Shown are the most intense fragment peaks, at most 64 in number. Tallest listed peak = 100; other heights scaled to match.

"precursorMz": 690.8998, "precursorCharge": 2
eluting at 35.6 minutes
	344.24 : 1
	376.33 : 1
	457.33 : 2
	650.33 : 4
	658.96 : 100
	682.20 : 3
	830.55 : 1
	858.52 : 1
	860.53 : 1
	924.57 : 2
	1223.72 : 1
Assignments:
376.33 → y1
924.57 → y6
344.24 → b1
457.33 → b2
858.52 → b6
682.20 → precursor-H2O++
Best match: (tmt)-NISNTVM(ox)K(tmt)
Chance of being right: 0.90
Other contenders: nothing close
Modifications: a TMT 6/10/11-plex tag on the N-terminus, oxidation on M7 and a TMT 6/10/11-plex tag on K8; Cleavages seen: 4 of 7; Residues whose order the peaks leave open: S3-V6

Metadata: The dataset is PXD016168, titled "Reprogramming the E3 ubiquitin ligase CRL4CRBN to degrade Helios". Sample from Homo sapiens. Digestion protease: trypsin. The instrument in this experiment was Orbitrap Fusion Lumos; ions were fragmented by CID. Fragment masses are of low resolution, good to about 0.5 m/z.